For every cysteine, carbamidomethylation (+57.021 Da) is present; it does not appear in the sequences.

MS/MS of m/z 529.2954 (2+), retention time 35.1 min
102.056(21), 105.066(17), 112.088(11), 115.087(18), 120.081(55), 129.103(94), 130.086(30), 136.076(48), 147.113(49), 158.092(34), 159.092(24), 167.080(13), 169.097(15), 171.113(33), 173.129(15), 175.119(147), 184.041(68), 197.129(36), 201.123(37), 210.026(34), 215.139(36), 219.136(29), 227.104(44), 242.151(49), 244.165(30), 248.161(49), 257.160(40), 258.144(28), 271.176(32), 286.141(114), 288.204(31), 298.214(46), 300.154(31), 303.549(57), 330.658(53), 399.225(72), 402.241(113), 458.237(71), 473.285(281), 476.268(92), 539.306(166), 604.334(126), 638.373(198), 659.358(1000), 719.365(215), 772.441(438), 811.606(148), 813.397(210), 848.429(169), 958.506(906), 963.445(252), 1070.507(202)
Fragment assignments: {"y1+": 175.119, "y3+": 402.241, "y4+": 473.285, "y5+": 659.358, "y6+": 772.441, "y8+": 958.506, "b3+": 286.141, "b4+": 399.225, "y1-NH3+": 158.092, "y2-NH3+": 257.160, "a2+": 129.103, "a3+": 258.144, "int(GEL)": 300.154, "E immonium": 102.056, "R-NH3 immonium": 112.088, "W immonium": 159.092}
Best match: VGELWAQVR [very strong]
Mass error: +4.4 ppm
Matched intensity: 55%
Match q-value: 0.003
Protein's organism: Chlamydomonas reinhardtii
Precursor neutral mass: 1056.576 Da
Order not shown by the fragments: G2-E3, Q7-V8

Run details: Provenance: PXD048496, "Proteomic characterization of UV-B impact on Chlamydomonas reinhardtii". Origin (species): Chlamydomonas reinhardtii. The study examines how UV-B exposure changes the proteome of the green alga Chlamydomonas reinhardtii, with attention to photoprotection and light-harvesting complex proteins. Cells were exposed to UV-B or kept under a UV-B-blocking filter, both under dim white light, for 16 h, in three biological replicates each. Sample details: material: cells, membrane-enriched pellet; treatment: UV-B; time: 16 h; medium: High Salt Medium. The proteins underwent trypsin digestion. Instrument = Q Exactive HF.